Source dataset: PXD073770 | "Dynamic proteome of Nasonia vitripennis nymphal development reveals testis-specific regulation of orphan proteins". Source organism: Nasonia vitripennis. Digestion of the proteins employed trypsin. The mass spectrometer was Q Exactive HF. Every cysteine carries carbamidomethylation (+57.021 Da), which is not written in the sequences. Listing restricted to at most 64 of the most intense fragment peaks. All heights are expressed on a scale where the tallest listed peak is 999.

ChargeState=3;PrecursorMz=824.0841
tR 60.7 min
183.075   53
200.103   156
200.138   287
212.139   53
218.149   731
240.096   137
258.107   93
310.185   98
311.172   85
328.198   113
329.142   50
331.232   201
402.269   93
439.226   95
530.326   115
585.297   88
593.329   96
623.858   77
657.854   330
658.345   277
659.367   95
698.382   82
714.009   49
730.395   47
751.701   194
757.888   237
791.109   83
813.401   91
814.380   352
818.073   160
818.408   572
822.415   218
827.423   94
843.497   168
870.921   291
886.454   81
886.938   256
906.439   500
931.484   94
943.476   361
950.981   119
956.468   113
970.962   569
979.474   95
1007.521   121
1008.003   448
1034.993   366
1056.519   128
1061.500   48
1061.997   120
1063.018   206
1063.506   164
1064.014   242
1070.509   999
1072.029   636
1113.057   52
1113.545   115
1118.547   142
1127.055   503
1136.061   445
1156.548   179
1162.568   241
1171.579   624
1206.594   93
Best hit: KAQQELEEAEERADLAEQAIAK
How sure: 0.99
PTMs: none
Error: -1.7 ppm
Backbone bonds with an ion: 18 of 21
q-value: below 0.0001
Measured neutral mass: 2469.230 Da
Residues the ladder does not order: A9-E10, R12-D14
Labelled peaks:
- 1070.509: b(19)²⁺
- 218.149: y(2)
- 1072.029: y(19)²⁺
- 1171.579: y(21)²⁺
- 818.408: precursor-NH3³⁺
- 970.962: b(17)²⁺
- 1127.055: b(20)²⁺
- 906.439: b(16)²⁺
- 1008.003: y(18)²⁺
- 1136.061: y(20)²⁺
- 1034.993: b(18)²⁺
- 943.476: y(17)²⁺
- 814.380: b(14)²⁺
- 657.854: y(12)²⁺
- 870.921: b(15)²⁺
- 200.138: b(2)
- 886.938: y(16)²⁺
- 1064.014: y(19)-NH3²⁺ M+1
- 1162.568: b(21)²⁺
- 757.888: y(14)²⁺
- 822.415: y(15)²⁺
- 1063.018: y(19)-H2O²⁺
- 331.232: y(3)
- 1156.548: b(10)
- 843.497: y(8)
- 1063.506: y(19)-NH3²⁺
- 818.073: precursor-H2O³⁺
- 200.103: int AQ
- 1118.547: b(20)-NH3²⁺
- 240.096: int QE-H2O
- 1061.997: b(19)-NH3²⁺
- 530.326: y(5)
- 328.198: b(3)
- 956.468: b(8)
- 310.185: b(3)-H2O
- 593.329: y(11)²⁺
- 439.226: b(4)-NH3
- 659.367: y(6)
- 827.423: b(7)
- 258.107: int QE
- 402.269: y(4)
- 813.401: y(15)-H2O²⁺
- 585.297: b(5)
- 311.172: b(3)-NH3
- 698.382: b(6)
- 329.142: int AEQ
- 1061.500: b(19)-H2O²⁺